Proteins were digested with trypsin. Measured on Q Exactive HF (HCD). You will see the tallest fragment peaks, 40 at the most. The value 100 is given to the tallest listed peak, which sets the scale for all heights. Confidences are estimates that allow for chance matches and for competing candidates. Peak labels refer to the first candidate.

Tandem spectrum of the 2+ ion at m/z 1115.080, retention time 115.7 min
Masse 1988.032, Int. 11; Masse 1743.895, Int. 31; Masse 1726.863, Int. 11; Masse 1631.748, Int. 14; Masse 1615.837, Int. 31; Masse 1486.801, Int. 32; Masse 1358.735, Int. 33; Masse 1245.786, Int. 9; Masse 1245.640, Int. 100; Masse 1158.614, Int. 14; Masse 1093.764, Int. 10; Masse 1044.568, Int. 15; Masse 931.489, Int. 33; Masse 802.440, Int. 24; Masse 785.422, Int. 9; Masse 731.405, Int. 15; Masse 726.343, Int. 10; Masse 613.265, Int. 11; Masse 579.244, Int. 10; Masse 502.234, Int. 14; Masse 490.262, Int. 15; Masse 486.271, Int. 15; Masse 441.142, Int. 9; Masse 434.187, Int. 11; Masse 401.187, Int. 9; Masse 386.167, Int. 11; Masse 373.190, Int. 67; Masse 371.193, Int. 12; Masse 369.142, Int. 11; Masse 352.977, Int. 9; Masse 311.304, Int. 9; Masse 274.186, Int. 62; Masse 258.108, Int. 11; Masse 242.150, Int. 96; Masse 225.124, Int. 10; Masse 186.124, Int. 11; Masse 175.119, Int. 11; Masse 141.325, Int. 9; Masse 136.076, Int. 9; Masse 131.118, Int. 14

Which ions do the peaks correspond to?
y1 (175.119), b2-NH3 (225.124), b2 (242.150), int. QE (258.108), y2 (274.186), int. IQE (371.193), b3 (373.190), int. QEQ (386.167), b4 (486.271), y4 (490.262), int. MIQE (502.234), b6-NH3 (726.343), y6 (731.405), y7-NH3 (785.422), y7 (802.440), y8 (931.489), y9 (1044.568), y10 (1158.614), y11 (1245.640), y12 (1358.735), y13 (1486.801), y14 (1615.837), y15-NH3 (1726.863), y15 (1743.895), y17 (1988.032)

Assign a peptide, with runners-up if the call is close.
LQMIQEQISNLEAQITDVR
Confidence: 0.99
Could also be: none in contention

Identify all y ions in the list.
y1, y2, y4, y6, y7, y8, y9, y10, y11, y12, y13, y14, y15 and y17.